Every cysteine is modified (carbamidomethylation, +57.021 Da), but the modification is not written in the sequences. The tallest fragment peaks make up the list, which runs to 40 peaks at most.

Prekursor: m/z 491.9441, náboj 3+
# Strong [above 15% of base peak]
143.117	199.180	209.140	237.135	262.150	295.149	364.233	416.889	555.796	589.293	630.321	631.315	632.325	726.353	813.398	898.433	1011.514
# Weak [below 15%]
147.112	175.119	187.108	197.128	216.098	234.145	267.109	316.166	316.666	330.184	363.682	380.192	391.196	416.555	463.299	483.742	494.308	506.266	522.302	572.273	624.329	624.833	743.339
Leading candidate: IIHVLTAHPTESR (99%)
Modifications: none
Formula: C65H108N20O19
Intensity explained: 65%
Bonds covered: 9 of 12
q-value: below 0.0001
Residues whose order the peaks leave open: T6-A7, P9-T10
Identified fragments:
| m/z | ion |
|---|---|
| 175.119 | y1 |
| 199.180 | a2 |
| 209.140 | internal-HV-CO |
| 237.135 | internal-HV |
| 262.150 | y2 |
| 295.149 | y5(2+) |
| 363.682 | y6(2+) |
| 364.233 | b3 |
| 391.196 | y3 |
| 416.555 | y11(3+) |
| 416.889 | y11(3+) isotope |
| 463.299 | b4 |
| 506.266 | y9(2+) |
| 555.796 | y10(2+) |
| 572.273 | y5-NH3 |
| 589.293 | y5 |
| 624.329 | y11(2+) |
| 624.833 | y11(2+) isotope |
| 726.353 | y6 |
| 898.433 | y8 |
| 1011.514 | y9 |

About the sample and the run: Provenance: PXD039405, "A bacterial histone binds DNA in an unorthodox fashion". Sample conditions: organism: Bdellovibrio bacteriovorus; material: cells; extract: whole cell extract; method: Q Exactive, HCD, 120 min gradient. Digestion protease: trypsin. Frag. method: HCD.